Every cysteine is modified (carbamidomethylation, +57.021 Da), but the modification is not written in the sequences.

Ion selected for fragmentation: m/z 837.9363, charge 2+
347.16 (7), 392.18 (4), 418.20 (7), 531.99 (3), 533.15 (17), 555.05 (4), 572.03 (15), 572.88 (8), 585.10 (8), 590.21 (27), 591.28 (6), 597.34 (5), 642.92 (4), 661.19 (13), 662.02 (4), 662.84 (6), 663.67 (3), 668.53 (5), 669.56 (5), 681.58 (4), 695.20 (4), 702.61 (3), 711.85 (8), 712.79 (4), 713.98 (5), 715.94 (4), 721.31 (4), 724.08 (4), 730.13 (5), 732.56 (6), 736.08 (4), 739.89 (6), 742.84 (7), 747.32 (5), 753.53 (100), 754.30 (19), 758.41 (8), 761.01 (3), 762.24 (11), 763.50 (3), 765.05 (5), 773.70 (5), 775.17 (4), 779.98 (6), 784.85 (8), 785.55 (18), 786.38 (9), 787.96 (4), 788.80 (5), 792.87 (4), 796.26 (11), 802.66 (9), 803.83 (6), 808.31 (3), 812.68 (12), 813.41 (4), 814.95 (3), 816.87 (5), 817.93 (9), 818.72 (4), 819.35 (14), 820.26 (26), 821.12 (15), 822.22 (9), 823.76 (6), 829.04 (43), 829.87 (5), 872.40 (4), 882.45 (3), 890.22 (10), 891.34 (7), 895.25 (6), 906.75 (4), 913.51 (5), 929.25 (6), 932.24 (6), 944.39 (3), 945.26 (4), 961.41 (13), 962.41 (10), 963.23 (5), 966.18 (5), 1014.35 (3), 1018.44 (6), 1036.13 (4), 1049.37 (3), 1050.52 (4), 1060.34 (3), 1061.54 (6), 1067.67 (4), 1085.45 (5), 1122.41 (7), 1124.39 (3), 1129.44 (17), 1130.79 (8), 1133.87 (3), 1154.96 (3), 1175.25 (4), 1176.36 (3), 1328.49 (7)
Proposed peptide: VSVTLDVAQTAGN(+0.98)ATAR - confident
Intensity explained: 24%
Bond coverage: 9 of 16
From protein: Uncharacterized protein (PMACD_LOCUS8814, A0A821THJ4)
Order taken from the database: V1-D6, T15-R17
Assignments:
y3: 347.16
y4: 418.20
y5: 533.15
y6: 590.21
y6 isotope: 591.28
y7: 661.19
y7 isotope: 662.02
y8: 762.24
precursor-H2O^2+: 829.04
y9-H2O: 872.40
y9: 890.22
b9: 913.51
y10: 961.41
y10 isotope: 962.41
b10: 1014.35
y11: 1060.34
b11: 1085.45
b12-H2O: 1124.39
b14: 1328.49

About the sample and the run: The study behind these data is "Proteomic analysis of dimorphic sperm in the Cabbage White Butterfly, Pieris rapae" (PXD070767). Species of origin: Pieris rapae rapae. The sample: health: wild-caught adult male. Enzyme used for proteolysis: trypsin. Mass spectrometer: Orbitrap Fusion Lumos. Fragmentation method: CID. Fragments were measured at unit resolution, so match them within 0.5 m/z.